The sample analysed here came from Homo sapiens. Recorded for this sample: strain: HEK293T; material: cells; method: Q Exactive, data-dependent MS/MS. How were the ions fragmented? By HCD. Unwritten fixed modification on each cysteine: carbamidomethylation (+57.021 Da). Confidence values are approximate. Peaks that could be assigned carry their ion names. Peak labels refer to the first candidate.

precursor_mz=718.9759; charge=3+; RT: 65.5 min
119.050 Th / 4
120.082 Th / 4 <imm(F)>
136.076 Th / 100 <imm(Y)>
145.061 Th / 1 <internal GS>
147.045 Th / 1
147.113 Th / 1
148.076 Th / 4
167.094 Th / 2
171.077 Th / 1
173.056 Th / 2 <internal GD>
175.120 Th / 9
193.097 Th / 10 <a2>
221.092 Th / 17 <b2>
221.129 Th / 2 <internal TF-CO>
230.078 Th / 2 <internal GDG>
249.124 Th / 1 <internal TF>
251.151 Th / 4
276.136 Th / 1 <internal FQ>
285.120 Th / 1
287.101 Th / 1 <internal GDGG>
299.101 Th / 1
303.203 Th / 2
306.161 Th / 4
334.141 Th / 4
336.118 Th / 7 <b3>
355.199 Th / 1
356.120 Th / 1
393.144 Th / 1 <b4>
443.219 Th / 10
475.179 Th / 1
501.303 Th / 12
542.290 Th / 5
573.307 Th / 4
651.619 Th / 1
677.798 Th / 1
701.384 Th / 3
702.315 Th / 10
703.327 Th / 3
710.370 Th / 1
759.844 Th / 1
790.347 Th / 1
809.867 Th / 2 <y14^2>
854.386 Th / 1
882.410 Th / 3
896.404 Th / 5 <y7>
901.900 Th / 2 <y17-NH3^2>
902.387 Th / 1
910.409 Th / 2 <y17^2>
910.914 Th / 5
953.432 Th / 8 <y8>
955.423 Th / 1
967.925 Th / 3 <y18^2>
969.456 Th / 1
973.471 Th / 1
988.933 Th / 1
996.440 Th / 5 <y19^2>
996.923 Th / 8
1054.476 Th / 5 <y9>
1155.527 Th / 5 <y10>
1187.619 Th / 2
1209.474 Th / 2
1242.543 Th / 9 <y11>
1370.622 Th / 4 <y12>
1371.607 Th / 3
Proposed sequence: YGDGGSTFQSTTGHCVHMRG (prob. 0.99)
Monoisotopic mass: 2153.9007 Da | Share of listed intensity explained: 61% | Bonds covered: 11 of 19 | From protein: Heterogeneous nuclear ribonucleoprotein H (HNRNPH1, P31943) | Residues: 276-295 | Species: Homo sapiens | Observed mass: 2153.906 Da | Residues the ladder does not order: G5-S6, T7-F8, H14-G20